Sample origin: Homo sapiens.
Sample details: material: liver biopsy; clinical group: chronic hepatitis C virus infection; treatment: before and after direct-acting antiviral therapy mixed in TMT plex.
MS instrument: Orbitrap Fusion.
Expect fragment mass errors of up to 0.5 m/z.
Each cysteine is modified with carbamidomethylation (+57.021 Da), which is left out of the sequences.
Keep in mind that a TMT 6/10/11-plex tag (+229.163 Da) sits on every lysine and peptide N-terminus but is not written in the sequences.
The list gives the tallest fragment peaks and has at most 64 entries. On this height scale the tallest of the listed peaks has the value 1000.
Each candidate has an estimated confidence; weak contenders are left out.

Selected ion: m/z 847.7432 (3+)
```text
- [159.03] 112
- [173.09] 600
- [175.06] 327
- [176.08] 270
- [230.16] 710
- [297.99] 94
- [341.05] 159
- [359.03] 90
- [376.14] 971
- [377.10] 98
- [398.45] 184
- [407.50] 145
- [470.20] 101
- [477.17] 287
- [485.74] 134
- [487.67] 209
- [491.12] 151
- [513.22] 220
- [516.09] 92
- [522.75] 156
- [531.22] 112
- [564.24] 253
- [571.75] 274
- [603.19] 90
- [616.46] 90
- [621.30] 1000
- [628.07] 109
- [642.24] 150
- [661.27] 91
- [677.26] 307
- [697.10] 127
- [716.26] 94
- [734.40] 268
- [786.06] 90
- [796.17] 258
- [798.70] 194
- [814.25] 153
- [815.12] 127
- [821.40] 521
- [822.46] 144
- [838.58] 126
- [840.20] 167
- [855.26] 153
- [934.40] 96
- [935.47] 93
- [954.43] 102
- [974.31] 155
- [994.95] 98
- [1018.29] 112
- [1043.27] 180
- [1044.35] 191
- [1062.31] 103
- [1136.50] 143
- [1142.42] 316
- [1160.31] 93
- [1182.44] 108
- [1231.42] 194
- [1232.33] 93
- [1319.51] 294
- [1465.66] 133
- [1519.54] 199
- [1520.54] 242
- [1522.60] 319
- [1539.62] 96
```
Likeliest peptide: GSS[Phospho]SSVCSVASSSDISLGSTK - 40% or GSSS[Phospho]SVCSVASSSDISLGSTK - 30% or GS[Phospho]SSSVCSVASSSDISLGSTK - 25%
Too few site-determining ions to place the modification firmly.
From protein: E3 ubiquitin-protein ligase HECTD1 (HECTD1, Q9ULT8)
Organism: Homo sapiens
Peak assignments (first sequence): 376.14 [y1+], 377.10 [y1+ 13C], 477.17 [y2+], 513.22 [a3+], 564.24 [y3+], 616.46 [b10++], 621.30 [y4+], 628.07 [b4+], 716.26 [b6-H3PO4+], 734.40 [y5+], 814.25 [b6+], 821.40 [y6+], 822.46 [y6+ 13C], 855.26 [b16-H3PO4++ or y15-H2O++], 934.40 [y7+], 974.31 [b7+], 1043.27 [b8-H2O+], 1136.50 [y9+], 1142.42 [b9-H2O+], 1160.31 [b9+], 1231.42 [b10+], 1232.33 [b10+ 13C]